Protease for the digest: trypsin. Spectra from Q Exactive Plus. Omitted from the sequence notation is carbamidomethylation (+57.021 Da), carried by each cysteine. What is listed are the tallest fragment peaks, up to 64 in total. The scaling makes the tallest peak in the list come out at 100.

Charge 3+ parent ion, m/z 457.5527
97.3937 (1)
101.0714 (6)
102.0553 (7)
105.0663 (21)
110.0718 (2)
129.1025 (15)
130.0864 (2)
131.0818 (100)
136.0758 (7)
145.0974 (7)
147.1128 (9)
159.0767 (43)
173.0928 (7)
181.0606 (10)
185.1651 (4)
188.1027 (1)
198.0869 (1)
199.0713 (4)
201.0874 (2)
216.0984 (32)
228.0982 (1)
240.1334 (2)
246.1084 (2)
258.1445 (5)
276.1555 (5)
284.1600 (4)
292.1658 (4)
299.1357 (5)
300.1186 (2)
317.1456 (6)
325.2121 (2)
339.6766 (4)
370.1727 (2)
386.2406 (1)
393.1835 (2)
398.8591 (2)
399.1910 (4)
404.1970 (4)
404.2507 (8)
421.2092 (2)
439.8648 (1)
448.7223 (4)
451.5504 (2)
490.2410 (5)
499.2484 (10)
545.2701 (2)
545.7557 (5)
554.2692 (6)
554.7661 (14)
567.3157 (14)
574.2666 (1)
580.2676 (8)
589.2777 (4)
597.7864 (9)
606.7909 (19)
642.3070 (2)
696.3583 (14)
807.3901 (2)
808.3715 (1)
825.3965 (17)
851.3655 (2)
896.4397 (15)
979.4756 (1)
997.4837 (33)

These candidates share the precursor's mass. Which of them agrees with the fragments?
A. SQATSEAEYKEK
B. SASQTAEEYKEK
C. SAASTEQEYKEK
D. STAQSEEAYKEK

The answer is SASQTAEEYKEK, option B. Number of matched b and y ions: 10 for A, 15 for B, 10 for C and 8 for D.

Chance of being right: 99%
Identified fragments: 131.0818 is a2 | 159.0767 is b2 | 997.4837 is y8 | 216.0984 is internal SQ | 606.7909 is y10^2 | 825.3965 is y6 | 129.1025 is y1-H2O | 896.4397 is y7 | 696.3583 is y5 | 554.7661 is y9-NH3^2 | 567.3157 is y4 | 499.2484 is y8^2 | 147.1128 is y1 | 597.7864 is y10-H2O^2 | 404.2507 is y3 | 173.0928 is internal TA | 102.0553 is immonium E | 145.0974 is internal TA-CO | 136.0758 is immonium Y | 554.2692 is y9-H2O^2 | 101.0714 is immonium Q | 317.1456 is internal SQT | 276.1555 is y2 | 299.1357 is internal SQT-H2O | 258.1445 is y2-H2O | 490.2410 is y8-H2O^2 | 292.1658 is internal YK | 448.7223 is y7^2 | 404.1970 is y6-H2O^2 | 284.1600 is y4^2 | 339.6766 is y5-H2O^2 | 201.0874 is internal AE | 130.0864 is y1-NH3 | 246.1084 is b3 | 451.5504 is precursor-H2O^3 | 642.3070 is y11^2 | 807.3901 is y6-H2O | 421.2092 is internal EYK | 188.1027 is internal SQ-CO | 198.0869 is internal SQ-H2O | 386.2406 is y3-H2O | 979.4756 is y8-H2O | 228.0982 is b3-H2O | 808.3715 is y6-NH3